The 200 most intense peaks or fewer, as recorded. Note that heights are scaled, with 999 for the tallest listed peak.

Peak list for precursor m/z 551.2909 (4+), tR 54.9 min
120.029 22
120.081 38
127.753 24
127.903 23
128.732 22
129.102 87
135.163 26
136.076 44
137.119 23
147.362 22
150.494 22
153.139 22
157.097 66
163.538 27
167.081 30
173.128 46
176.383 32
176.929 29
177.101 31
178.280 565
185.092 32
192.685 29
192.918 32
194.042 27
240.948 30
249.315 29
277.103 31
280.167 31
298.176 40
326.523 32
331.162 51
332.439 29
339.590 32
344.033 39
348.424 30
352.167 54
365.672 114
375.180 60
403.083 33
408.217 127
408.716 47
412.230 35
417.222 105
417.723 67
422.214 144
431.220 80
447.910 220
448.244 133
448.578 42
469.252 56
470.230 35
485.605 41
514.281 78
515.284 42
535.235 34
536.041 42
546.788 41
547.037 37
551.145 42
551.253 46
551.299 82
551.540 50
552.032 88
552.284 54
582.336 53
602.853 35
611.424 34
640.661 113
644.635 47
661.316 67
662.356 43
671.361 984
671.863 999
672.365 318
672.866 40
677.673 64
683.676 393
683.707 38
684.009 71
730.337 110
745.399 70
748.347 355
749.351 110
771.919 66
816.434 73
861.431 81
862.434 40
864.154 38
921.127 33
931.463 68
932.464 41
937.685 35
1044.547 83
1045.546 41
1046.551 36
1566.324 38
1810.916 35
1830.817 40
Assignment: RPM[Oxidation]LM[Oxidation]SLPSILDAYIGHQK (prob. 0.99)
Mods: oxidation on M3 and oxidation on M5; Species: Bacillus subtilis
Matched peaks:
mz,ion
129.102,y1-H2O
136.076,imm(Y)
157.097,internal PS-CO
167.081,internal PS-H2O
185.092,internal PS
280.167,internal SLP-H2O
298.176,internal SLP
331.162,b5²⁺
365.672,b6-H2O²⁺
412.230,y3
422.214,b7-H2O²⁺
431.220,b7²⁺
447.910,y12³⁺
448.244,y12³⁺ isotope
448.578,y12³⁺ 2nd isotope
469.252,y4
485.605,y13³⁺
514.281,b4
515.284,b4 isotope
546.788,parent-H2O⁴⁺
547.037,parent-NH3⁴⁺
582.336,y5
661.316,b5
662.356,y12-H2O²⁺
671.361,y12²⁺
671.863,y12²⁺ isotope
672.365,y12²⁺ 2nd isotope
672.866,y12²⁺ 3rd isotope
730.337,b6-H2O
745.399,y6
748.347,b6
749.351,b6 isotope
816.434,y7
861.431,b7
862.434,b7 isotope
931.463,y8
932.464,y8 isotope
1044.547,y9
1045.546,y9 isotope
1046.551,y9 2nd isotope

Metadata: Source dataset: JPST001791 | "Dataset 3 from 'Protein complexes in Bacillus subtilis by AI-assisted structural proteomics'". This sample is of Bacillus subtilis subsp. subtilis str. 168 origin. Conditions of this sample: strain: 168; material: cells, soluble proteome; treatment: in-cell crosslinking with DSSO; extract: crosslinked peptides enriched by cation exchange and size exclusion chromatography. Protease: trypsin. Instrument: Orbitrap Fusion Lumos.